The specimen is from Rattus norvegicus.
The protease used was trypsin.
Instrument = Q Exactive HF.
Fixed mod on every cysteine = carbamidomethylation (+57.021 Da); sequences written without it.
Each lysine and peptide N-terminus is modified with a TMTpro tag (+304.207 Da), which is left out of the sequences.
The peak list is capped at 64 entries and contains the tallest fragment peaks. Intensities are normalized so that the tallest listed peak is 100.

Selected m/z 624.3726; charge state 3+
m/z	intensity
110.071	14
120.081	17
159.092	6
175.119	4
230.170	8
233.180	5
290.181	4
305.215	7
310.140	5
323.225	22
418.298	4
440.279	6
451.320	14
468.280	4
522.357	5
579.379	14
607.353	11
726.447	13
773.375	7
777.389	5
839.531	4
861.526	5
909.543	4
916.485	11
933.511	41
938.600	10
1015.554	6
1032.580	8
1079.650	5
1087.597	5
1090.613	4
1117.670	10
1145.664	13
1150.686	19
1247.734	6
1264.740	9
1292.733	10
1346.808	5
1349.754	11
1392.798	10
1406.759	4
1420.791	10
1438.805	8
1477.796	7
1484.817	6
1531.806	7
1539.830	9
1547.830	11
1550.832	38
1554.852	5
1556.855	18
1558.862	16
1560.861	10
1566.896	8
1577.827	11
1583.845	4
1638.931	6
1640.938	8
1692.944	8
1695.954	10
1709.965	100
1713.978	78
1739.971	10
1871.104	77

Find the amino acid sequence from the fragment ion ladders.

Neutral mass 1870.096 Da (precursor m/z 624.3726, 3+).

Here is the y series, read from the C-terminus and starting from water plus a proton (19.018):
y1 451.320: +432.302 = K(+304.21)
y2 522.357: +71.037 = A
y3 579.379: +57.022 = G
y4 726.447: +147.068 = F
y5 839.531: +113.084 = L/I
y6 938.600: +99.069 = V
y8 1150.686: +212.086 = a gap (could be D + P, in either order)
y9 1247.734: +97.048 = P
MH+ minus the last y ion: 623.37 = a gap (could be R + Y, after taking off the terminal +304.21, in either order)

b ions: N-terminus first, starting mass one proton (1.007):
b1 468.280: +467.273 = Y with the terminal +304.21
b(n) 933.511: +465.231 = an unread stretch
b(n) 1032.580: +99.069 = V
b(n) 1145.664: +113.084 = L/I
b(n) 1292.733: +147.069 = F
b(n) 1349.754: +57.021 = G
b(n) 1420.791: +71.037 = A
(MH+ - H2O) less the final b ion: 432.30 = K(+304.21)

The complement of y 1247.734 lies 156.10 from b 468.280: R

So far the sequence reads YRP<gap 212.086>VLFGAK, with masses in place of the unread parts. Each L may be isoleucine.

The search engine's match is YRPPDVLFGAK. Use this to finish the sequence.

- PD: calculated 212.080, observed 212.086
Calculated mass 1870.096 Da; observed 1870.096 Da.

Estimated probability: 0.99
What each peak is: y1 451.32, y2 522.36, y3 579.38, y4 726.45, y5 839.53, y6 938.60, y8 1150.69, y9 1247.73, b1 468.28, b5 933.51, b6 1032.58, b7 1145.66, b8 1292.73, b9 1349.75, b10 1420.79, b2-NH3 607.35, b5-NH3 916.49, b6-NH3 1015.55, a1 440.28, a7 1117.67, a8 1264.74, a10 1392.80, p 1871.10, internal PPD 310.14, imm F 120.08, cleaved tag 305.22